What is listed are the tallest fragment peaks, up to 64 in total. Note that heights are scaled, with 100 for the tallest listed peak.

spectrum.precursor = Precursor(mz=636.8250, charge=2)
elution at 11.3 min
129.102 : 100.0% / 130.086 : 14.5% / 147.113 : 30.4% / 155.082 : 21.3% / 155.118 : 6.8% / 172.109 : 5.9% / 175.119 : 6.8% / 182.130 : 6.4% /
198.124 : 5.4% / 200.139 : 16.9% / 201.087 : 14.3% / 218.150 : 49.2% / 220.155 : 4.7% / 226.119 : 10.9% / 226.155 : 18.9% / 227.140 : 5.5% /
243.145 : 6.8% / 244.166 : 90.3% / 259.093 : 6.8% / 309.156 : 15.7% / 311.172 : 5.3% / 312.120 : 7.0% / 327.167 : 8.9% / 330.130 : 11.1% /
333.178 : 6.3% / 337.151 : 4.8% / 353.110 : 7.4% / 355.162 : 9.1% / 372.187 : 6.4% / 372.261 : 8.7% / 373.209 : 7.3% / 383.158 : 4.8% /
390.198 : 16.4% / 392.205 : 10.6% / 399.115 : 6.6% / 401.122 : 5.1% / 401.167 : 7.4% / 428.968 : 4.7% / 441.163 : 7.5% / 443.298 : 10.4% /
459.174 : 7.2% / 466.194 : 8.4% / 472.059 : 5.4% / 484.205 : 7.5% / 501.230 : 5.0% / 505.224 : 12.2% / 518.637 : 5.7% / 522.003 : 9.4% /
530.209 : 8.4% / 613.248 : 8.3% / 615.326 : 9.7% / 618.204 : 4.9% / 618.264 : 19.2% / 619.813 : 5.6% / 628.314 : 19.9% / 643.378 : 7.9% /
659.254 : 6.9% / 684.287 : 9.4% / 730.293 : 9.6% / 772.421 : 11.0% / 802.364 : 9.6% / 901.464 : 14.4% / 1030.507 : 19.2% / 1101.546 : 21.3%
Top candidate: [Carbamyl]-KAEEEAEAKPK (99%)
Elemental formula: C53H89N15O21; Precursor error: -0.2 ppm; Intensity explained: 57%; Cleavages seen: 9 of 10; Organism: Homo sapiens; Observed mass: 1271.635 Da; Order taken from the database: A6-E7
Ion assignments: 129.102 y1-H2O, 244.166 y2, 147.113 y1, 1101.546 y10, 628.314 parent-NH3^2, 1030.507 y9, 226.155 y2-H2O, 130.086 y1-NH3, 901.464 y8, 330.130 internal AEE, 772.421 y7, 226.119 b2-NH3, 443.298 y4, 684.287 b6-NH3, 355.162 b3-NH3, 372.261 y3, 613.248 b5-NH3, 643.378 y6, 484.205 b4-NH3, 401.167 internal EAEA, 459.174 internal AEEE, 312.120 internal AEE-H2O, 243.145 b2, 372.187 b3, 172.109 b1, 227.140 y2-NH3, 501.230 b4

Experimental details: The sample comes from Homo sapiens. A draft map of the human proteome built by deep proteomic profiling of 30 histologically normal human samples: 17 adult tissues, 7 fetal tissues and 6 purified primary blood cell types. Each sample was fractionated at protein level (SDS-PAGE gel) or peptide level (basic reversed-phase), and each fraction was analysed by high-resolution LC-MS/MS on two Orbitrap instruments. The sample: clinical group: histologically normal; time: adult; material: CD4+ T cells; extract: basic reversed-phase peptide fractionation; method: basic reversed-phase fractionation, LTQ Orbitrap Elite; fraction: 19. Digestion: trypsin. The experiment used HCD for fragmentation.